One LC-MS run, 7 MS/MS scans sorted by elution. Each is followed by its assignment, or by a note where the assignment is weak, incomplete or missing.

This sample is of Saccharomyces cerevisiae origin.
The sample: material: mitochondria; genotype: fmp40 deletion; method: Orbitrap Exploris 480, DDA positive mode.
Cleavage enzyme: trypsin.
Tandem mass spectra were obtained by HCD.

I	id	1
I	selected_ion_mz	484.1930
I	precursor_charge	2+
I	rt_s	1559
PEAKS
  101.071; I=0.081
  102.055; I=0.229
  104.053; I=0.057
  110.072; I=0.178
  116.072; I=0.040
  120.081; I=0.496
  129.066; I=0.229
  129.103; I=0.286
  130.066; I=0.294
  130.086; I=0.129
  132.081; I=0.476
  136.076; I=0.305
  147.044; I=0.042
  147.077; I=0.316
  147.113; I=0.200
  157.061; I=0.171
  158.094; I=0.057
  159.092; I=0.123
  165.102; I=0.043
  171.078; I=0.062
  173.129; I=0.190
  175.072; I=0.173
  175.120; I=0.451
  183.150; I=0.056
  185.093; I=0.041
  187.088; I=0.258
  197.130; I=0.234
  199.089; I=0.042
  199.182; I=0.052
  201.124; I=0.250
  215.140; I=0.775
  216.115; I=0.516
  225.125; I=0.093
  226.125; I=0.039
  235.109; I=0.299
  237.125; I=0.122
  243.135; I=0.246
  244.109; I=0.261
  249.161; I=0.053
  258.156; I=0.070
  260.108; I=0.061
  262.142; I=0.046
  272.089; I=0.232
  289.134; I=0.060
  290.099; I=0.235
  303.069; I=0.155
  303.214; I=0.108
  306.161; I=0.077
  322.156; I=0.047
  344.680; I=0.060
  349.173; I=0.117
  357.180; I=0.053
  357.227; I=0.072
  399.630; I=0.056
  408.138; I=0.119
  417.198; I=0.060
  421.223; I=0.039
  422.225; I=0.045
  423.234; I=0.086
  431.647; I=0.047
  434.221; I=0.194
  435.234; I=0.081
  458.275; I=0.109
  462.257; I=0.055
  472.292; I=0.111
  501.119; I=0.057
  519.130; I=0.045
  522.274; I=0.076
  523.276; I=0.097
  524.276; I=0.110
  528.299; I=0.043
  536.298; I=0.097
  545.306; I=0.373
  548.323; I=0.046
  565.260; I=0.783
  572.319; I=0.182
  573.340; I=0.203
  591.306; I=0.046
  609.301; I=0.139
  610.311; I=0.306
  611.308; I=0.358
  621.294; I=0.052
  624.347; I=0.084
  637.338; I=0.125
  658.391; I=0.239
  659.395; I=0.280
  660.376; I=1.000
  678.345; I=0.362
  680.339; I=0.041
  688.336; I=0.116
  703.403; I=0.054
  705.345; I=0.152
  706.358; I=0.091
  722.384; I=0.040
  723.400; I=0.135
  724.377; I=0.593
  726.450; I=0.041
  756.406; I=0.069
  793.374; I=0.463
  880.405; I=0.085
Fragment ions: -
Best hit: no reliable match
Observed mass: 966.371 Da
A peptide near this m/z would explain some peaks: SSDIMQMR, charge 2, m/z 484.22; its peaks: b2+ 175.072, y1+ 175.120, b3+ 290.099, y2+ 306.161, y3+ 434.221, y4+ 565.260, y5+ 678.345, y6+ 793.374, y7+ 880.405

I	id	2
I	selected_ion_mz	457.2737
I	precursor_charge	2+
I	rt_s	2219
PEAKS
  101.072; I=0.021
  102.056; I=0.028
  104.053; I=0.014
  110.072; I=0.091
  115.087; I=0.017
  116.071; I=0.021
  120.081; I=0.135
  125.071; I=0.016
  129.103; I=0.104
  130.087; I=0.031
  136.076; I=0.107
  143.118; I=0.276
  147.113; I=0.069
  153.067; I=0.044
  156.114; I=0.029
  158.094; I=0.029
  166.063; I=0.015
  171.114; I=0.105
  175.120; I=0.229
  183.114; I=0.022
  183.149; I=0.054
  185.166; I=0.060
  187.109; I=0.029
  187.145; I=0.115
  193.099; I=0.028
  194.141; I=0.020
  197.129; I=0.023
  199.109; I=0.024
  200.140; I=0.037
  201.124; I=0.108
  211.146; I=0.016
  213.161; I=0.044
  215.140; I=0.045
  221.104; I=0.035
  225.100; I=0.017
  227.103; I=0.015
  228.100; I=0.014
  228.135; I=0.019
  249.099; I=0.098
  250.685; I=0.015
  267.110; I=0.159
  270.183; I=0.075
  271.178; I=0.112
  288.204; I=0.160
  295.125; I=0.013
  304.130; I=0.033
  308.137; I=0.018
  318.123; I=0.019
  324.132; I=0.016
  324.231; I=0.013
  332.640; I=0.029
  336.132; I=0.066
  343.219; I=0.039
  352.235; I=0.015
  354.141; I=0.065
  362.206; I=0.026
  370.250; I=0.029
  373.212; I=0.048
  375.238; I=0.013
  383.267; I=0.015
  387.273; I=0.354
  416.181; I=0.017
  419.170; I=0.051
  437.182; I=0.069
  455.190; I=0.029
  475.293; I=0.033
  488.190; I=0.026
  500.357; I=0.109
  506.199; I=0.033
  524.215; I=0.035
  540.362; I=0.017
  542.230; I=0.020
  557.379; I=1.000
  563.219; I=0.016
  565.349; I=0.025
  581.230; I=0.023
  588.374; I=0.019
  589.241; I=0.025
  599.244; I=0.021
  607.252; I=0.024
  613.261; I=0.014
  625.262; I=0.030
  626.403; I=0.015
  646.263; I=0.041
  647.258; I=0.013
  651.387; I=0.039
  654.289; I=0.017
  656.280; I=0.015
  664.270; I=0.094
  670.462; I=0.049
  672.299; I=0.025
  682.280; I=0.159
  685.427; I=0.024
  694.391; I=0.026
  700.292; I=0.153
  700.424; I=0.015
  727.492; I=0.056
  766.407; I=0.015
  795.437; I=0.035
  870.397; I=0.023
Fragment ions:
m/z 147.113: y1+ +K
m/z 362.206: y3+ +TN
m/z 475.293: y4+ +I
m/z 588.374: y5+ +I
m/z 685.427: y6+ +P
m/z 343.219: y6++
m/z 129.103: y1-H2O+
m/z 130.087: y1-NH3+
m/z 201.124: a2+
Best hit: DIPIITNK
How sure: moderate, 75%
Other contenders: other [very low, 25%]
Observed mass: 912.533 Da
Apparently also in the isolation window: EHSTSTGIGLVLR, charge 3, m/z 457.26; its peaks: y1+ 175.120, b2+ 267.110, y2+ 288.204, b3+ 354.141, y3+ 387.273, b4+ 455.190, y4+ 500.357, y5+ 557.379, y6+ 670.462, b7+ 700.292, b9+ 870.397

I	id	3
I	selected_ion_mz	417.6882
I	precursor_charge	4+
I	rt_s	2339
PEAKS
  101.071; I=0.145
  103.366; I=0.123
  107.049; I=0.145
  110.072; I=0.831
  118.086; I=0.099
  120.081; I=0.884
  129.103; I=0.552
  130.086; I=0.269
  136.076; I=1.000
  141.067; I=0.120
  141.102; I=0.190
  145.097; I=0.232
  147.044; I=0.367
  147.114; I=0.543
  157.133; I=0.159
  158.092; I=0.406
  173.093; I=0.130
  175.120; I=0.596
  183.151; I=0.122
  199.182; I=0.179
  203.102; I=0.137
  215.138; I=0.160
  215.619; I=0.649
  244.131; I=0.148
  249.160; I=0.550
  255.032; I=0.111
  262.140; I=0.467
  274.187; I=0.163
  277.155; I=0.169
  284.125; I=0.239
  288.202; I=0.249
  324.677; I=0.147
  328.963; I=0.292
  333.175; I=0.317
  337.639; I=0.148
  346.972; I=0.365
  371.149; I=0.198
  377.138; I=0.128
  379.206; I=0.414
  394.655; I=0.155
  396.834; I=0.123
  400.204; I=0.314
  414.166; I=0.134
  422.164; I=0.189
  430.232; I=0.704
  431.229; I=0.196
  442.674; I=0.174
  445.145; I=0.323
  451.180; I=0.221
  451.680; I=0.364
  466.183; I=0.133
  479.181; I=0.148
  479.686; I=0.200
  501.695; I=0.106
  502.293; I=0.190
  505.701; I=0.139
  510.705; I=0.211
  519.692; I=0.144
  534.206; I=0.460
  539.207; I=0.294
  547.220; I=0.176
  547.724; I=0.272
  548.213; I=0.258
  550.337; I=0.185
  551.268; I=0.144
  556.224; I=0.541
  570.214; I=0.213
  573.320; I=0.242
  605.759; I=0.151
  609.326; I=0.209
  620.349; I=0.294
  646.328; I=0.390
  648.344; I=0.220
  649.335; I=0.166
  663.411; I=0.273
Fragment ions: -
Best hit: unassigned
Observed mass: 1666.724 Da

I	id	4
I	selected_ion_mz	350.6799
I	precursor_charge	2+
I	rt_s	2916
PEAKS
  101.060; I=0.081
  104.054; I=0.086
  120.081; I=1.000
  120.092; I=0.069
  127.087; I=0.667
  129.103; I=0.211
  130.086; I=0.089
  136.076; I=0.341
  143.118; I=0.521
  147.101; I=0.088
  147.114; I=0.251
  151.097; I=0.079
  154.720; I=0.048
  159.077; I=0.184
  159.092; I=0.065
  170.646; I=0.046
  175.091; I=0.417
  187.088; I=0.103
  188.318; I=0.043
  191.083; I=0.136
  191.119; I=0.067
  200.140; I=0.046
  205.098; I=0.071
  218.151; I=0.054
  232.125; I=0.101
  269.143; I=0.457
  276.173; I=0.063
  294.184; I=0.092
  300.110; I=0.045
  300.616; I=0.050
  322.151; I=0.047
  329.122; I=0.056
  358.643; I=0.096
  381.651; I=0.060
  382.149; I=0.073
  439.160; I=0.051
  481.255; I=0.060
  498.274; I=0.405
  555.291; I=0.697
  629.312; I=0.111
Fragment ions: -
Best hit: not identified
Observed mass: 699.345 Da

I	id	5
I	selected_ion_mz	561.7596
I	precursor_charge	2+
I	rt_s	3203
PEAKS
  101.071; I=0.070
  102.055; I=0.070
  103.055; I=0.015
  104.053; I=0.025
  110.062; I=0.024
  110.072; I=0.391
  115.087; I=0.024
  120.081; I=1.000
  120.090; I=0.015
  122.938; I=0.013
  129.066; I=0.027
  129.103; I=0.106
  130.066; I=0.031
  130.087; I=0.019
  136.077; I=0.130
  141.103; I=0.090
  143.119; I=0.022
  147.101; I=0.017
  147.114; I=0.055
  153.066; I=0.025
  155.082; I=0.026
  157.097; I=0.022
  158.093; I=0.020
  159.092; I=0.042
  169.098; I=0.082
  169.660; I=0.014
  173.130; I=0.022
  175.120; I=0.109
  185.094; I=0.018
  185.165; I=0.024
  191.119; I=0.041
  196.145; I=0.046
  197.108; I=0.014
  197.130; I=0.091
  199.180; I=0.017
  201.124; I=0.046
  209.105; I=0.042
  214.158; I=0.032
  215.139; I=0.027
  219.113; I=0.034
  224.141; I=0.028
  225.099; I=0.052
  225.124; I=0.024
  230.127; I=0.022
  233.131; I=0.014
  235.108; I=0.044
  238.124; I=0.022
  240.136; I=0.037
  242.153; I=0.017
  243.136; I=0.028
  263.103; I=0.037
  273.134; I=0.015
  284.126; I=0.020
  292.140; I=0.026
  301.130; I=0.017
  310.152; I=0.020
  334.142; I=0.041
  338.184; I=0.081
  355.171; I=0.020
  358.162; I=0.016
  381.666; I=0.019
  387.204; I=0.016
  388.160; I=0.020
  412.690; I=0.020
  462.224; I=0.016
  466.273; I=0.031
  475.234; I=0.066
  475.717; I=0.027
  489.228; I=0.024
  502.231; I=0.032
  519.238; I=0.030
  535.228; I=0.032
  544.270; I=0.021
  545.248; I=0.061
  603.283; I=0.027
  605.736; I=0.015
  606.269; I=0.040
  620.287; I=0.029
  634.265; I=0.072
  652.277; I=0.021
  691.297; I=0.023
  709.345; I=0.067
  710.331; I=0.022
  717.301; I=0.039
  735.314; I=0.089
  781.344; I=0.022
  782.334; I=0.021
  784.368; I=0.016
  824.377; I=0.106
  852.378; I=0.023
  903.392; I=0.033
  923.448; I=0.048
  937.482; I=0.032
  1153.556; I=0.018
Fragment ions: -
Best hit: no confident match
Observed mass: 1121.505 Da

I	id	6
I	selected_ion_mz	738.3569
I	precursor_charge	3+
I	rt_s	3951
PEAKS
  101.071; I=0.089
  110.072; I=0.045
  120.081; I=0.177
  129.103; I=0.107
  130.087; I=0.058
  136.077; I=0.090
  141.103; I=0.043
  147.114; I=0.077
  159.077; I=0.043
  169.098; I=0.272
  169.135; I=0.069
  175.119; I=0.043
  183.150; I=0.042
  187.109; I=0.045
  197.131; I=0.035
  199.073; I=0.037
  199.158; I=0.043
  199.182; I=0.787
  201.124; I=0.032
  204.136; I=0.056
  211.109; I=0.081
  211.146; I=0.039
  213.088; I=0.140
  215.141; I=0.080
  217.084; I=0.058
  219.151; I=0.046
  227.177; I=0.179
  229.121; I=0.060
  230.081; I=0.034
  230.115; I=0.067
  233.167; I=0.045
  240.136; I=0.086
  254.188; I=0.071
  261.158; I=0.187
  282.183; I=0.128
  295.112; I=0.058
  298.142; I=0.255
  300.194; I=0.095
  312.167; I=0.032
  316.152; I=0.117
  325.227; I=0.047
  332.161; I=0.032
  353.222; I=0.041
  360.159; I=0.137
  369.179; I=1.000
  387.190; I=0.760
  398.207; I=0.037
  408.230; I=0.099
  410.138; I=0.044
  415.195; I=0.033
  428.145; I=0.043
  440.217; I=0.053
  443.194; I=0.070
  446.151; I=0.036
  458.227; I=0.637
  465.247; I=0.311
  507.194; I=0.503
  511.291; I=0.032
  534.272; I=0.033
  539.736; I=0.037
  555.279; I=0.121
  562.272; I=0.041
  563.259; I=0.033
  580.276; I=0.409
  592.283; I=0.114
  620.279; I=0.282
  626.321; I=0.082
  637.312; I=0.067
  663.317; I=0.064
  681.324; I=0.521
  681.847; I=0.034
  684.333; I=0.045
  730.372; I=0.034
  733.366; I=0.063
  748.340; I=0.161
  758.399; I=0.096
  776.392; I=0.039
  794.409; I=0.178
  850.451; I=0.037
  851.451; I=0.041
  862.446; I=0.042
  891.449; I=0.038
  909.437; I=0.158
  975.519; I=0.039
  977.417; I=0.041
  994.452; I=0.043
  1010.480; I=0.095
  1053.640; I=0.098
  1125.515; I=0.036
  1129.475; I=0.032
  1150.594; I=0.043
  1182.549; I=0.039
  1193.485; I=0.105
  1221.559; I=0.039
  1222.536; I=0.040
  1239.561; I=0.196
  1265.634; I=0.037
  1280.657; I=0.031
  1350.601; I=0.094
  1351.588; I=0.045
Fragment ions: -
Best hit: none found
Observed mass: 2212.049 Da

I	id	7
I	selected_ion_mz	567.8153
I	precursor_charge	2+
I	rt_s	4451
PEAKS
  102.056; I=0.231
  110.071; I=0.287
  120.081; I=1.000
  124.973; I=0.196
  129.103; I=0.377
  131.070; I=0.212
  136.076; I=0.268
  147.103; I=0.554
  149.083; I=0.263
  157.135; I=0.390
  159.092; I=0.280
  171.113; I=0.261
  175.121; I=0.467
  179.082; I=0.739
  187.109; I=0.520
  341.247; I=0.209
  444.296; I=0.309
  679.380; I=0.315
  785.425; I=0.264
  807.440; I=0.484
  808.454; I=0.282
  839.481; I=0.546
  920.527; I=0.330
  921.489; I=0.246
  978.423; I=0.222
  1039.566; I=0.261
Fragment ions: -
Best hit: not identified
Observed mass: 1133.616 Da